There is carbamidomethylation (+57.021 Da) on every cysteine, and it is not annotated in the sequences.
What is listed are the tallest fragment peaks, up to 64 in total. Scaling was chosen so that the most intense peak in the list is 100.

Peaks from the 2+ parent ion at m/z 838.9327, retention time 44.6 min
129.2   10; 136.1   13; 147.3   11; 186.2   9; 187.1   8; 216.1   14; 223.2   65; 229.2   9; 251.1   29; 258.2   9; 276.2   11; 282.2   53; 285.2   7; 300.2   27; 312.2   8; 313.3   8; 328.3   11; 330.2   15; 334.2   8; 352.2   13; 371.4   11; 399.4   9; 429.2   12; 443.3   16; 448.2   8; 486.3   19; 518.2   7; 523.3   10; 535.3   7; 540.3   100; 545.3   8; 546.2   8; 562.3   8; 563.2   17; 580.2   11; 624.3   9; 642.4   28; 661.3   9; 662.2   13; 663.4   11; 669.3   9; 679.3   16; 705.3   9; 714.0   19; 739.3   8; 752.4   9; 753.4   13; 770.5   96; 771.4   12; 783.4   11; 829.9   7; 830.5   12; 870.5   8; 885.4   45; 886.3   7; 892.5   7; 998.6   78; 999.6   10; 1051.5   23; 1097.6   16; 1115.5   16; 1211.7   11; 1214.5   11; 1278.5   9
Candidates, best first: {"SYTNNVIDQRPIEK": "99%"}
Mods: none
Elemental formula: C72H117N21O25
Precursor error: -1.3 ppm
Cleavages seen: 11 of 13
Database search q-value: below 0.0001
From protein: Uncharacterized protein (SPN3US_0214, G5DEV7)
Residues: 138-151
Measured neutral mass: 1675.851 Da
What each peak is:
y9-H2O 2+	540.3
y6	770.5
y8	998.6
a2	223.2
y7	885.4
b2	251.1
y5	642.4
y12 2+	714.0
y4	486.3
b5-NH3	563.2
y9	1097.6
y7 2+	443.3
b6	679.3
b3	352.2
b6-NH3	662.2
y6-NH3	753.4
immonium Y	136.1
y6 isotope	771.4
y2	276.2
b5	580.2
y1	147.3
y10	1211.7
y8 isotope	999.6
y6-H2O	752.4
y2-H2O	258.2
b6-H2O	661.3
b3-H2O	334.2
b4-H2O	448.2
b5-H2O	562.3
prec-H2O 2+	829.9
y7 isotope	886.3

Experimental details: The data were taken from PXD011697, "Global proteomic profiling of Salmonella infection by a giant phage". The sample was taken from Salmonella phage SPN3US. The study asks whether mass spectrometry can characterise the proteome of the giant Salmonella phage SPN3US during liquid infection of Salmonella Typhimurium. Cultures were infected with phage or mock-infected with buffer and sampled at several time points after infection. Whole-cell proteins were separated by SDS-PAGE and each lane was cut into slices for LC-MS/MS. Recorded for this sample: material: cells; medium: M9CA medium with glucose. Proteins were cut into peptides with trypsin. The instrument in this experiment was Orbitrap Fusion Lumos. Fragment masses are of low resolution, good to about 0.5 m/z.